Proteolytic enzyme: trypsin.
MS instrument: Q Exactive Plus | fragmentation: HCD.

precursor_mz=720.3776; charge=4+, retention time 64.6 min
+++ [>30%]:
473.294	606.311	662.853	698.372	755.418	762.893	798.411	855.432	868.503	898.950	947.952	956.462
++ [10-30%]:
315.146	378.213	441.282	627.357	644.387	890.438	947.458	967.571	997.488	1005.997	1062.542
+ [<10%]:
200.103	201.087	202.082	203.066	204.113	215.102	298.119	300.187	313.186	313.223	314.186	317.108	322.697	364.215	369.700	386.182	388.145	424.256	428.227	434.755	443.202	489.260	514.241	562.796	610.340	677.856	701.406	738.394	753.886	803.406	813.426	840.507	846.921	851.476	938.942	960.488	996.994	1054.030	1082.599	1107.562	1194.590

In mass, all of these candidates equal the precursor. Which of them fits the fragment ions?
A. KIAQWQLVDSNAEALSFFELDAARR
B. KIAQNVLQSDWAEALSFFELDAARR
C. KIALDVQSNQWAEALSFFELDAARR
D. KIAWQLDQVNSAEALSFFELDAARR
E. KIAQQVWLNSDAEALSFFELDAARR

Best fit: A
How many b and y ions does each candidate match? 25 for A, 12 for B, 11 for C, 15 for D and 14 for E.

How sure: 99%
Marked peaks: 473.29 y4, 701.41 y6, 489.26 y8++, 562.80 y9++, 606.31 y10++, 662.85 y11++, 698.37 y12++, 762.89 y13++, 798.41 y14++, 855.43 y15++, 898.95 y16++, 956.46 y17++, 1006.00 y18++, 1062.54 y19++, 313.22 b3, 441.28 b4, 627.36 b5, 314.19 b5++, 755.42 b6, 378.21 b6++, 868.50 b7, 434.76 b7++, 967.57 b8, 1082.60 b9, 677.86 b12++, 813.43 y7-NH3, 960.49 y8-NH3, 1107.56 y9-NH3, 1194.59 y10-NH3, 753.89 y13-H2O++, 846.92 y15-NH3++, 890.44 y16-NH3++, 947.46 y17-H2O++, 947.95 y17-NH3++, 996.99 y18-H2O++, 997.49 y18-NH3++, 1054.03 y19-NH3++, 424.26 b4-NH3, 610.34 b5-NH3, 738.39 b6-NH3, 369.70 b6-NH3++, 851.48 b7-NH3, 840.51 a7, 200.10 internal AQ, 201.09 internal AE, 202.08 internal SN, 203.07 internal DS, 215.10 internal VD, 313.19 internal IAQ, 315.15 internal QW, 317.11 internal DSN, 386.18 internal AQW, 388.15 internal DSNA, 428.23 internal WQL, 443.20 internal QWQ, 514.24 internal AQWQ